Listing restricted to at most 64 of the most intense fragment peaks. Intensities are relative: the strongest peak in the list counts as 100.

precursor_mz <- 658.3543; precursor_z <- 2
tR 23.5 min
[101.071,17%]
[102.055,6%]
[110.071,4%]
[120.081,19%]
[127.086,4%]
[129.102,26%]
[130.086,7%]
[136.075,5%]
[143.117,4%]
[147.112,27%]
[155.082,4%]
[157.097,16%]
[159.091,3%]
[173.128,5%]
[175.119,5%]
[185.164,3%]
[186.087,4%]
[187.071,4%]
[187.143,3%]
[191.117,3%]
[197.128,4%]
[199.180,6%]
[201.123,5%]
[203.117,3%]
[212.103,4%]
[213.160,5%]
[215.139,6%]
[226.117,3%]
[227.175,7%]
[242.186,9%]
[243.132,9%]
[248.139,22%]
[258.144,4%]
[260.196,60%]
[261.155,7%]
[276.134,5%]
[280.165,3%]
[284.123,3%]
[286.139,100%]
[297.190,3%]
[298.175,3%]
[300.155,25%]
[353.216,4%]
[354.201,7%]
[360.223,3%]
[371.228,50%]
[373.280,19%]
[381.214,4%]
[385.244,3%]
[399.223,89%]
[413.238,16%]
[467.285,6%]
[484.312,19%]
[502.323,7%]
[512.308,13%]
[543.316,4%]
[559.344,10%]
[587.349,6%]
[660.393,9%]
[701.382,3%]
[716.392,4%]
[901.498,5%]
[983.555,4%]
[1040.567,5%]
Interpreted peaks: y(1)+ +K (147.112) | y(2)+ +N (261.155) | y(3)+ +V (360.223) | y(6)+ +GGL (587.349) | y(7)+ +E (716.392) | y(10)+ +PGL (983.555) | y(11)+ +G (1040.567) | b(2)+ +[+57.0215]-AF (276.134) | y(1)-H2O+ (129.102) | y(1)-NH3+ (130.086) | a(1)+ (101.071) | a(2)+ (248.139) | imm. E (102.055) | imm. F (120.081)
Ranked matches: {"[+57.0215]-AFGPGLEGGLVNK": "medium"}
Neutral mass: 1314.694 Da

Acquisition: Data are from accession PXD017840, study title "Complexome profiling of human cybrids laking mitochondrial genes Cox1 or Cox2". The sample is from Homo sapiens. Experimental condition: run type: fraction series; strain: 143B osteosarcoma-derived cybrid; genotype: lacking mitochondrial MT-CO2 (Cox2); extract: blue-native gel slice, in-gel tryptic digest; fraction: 30. Digestion: trypsin. Spectra from Q Exactive, fragmentation method HCD.